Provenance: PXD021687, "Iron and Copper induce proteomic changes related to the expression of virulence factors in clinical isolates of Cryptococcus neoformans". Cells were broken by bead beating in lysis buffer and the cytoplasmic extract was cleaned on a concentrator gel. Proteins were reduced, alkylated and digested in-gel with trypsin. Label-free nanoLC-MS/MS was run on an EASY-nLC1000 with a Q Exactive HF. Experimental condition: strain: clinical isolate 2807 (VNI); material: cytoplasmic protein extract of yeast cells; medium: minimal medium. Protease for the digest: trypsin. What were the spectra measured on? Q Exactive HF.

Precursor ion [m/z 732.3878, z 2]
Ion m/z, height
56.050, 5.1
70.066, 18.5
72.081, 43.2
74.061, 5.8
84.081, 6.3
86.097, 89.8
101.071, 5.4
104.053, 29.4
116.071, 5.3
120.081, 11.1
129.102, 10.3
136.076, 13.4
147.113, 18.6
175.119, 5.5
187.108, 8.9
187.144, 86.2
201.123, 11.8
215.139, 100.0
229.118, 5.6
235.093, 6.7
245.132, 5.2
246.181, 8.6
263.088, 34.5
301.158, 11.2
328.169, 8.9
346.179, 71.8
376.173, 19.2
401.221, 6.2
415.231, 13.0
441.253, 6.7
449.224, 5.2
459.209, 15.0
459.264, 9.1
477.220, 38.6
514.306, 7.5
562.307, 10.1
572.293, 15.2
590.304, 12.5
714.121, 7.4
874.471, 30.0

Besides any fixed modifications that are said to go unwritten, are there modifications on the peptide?
Negative.

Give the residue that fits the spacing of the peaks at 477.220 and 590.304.
Difference 113.084, in line with leucine or isoleucine (L/I) (residue mass 113.084).

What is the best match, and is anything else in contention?
TLMMLPTDMALVK
Posterior probability: 99%

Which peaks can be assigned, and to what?
215.139 (b2) | 86.097 (imm. L/I) | 187.144 (a2) | 346.179 (b3) | 72.081 (imm. V) | 477.220 (b4) | 263.088 (internal MM) | 874.471 (y8) | 104.053 (imm. M) | 376.173 (internal LMM) | 147.113 (y1) | 70.066 (imm. P) | 572.293 (b5-H2O) | 459.209 (b4-H2O) | 590.304 (b5) | 129.102 (y1-H2O) | 562.307 (a5) | 328.169 (b3-H2O) | 246.181 (y2) | 235.093 (internal MM-CO) | 84.081 (imm. K-NH3) | 74.061 (a1) | 245.132 (internal LM) | 449.224 (a4)

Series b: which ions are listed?
b2, b3, b4 and b5.

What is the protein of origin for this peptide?
Cytochrome c peroxidase, mitochondrial (CCP1, Q6URB0), residues 315 to 327.

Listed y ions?
y1, y2 and y8.

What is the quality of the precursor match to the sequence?
A theoretical m/z of 732.3872 puts the error at +0.9 ppm.